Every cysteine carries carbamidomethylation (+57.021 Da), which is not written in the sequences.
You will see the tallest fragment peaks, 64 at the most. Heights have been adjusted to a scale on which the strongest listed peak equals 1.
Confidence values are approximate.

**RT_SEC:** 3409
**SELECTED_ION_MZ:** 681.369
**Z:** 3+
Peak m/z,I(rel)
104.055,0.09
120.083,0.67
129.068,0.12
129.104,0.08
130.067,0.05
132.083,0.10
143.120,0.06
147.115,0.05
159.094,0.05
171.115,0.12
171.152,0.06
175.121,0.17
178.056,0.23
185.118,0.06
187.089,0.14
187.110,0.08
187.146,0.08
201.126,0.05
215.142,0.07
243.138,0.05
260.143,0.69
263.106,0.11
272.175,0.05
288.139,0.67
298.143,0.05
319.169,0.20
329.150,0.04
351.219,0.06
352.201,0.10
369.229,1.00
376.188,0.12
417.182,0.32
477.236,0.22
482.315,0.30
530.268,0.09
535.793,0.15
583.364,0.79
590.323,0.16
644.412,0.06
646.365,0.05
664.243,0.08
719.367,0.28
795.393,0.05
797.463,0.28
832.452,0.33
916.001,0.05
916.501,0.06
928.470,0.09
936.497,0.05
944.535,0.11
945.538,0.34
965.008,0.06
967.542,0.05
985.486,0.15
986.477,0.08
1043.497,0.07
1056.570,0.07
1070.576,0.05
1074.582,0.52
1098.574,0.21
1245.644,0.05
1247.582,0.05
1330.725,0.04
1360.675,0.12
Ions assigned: y1 +R = 175.121, y2 +P = 272.175, y3 +P = 369.229, y3^2+ = 185.118, y4 +I = 482.315, y5 +T = 583.364, y7 +DV = 797.463, y8 +F = 944.535, y12 = 1330.725, y17^2+ = 936.497, y18^2+ +G = 965.008, b2 +LG = 171.115, b9 = 928.470, b10 +G = 985.486, b11 +L = 1098.574, b12 +F = 1245.644, b13 +D = 1360.675, y3-18 = 351.219, y3-17 = 352.201, a2 = 143.120, a11 = 1070.576, int. TI-28 = 187.146, int. VT = 201.126, int. TI = 215.142, int. FD = 263.106, imm(F) = 120.083
First choice: LGFGVTHSEGLFDVTIPPR
Certainty: 0.99
Molecular formula: C94H144N24O27; Intensity explained: 45%; Bond coverage: 13 of 18; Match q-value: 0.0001; From protein: Phenylalanine--tRNA ligase beta subunit (pheT, A0AAW8RFV6); Protein's organism: Carnobacterium divergens; Order taken from the database: F3-H7, S8-E9
Probably co-isolated: TWELLEITNDK (2+, m/z 681.36): y1 = 147.115, b2 = 288.139, y3 = 376.188, b3 = 417.182, y4 = 477.236, b4 = 530.268, y5 = 590.323, y6 = 719.367, y7 = 832.452, y8 = 945.538, y9 = 1074.582

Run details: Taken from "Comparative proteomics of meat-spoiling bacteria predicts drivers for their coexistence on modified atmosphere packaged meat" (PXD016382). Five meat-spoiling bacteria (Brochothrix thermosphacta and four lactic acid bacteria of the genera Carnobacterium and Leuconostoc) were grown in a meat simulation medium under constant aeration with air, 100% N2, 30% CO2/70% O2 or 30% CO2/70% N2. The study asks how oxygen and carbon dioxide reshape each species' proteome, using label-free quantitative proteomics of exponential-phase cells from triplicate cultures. Experimental condition: material: bacterial cells; medium: meat simulation medium; time: exponential growth phase. Proteins were proteolysed with trypsin. Instrument: Q Exactive HF-X; fragmentation: HCD.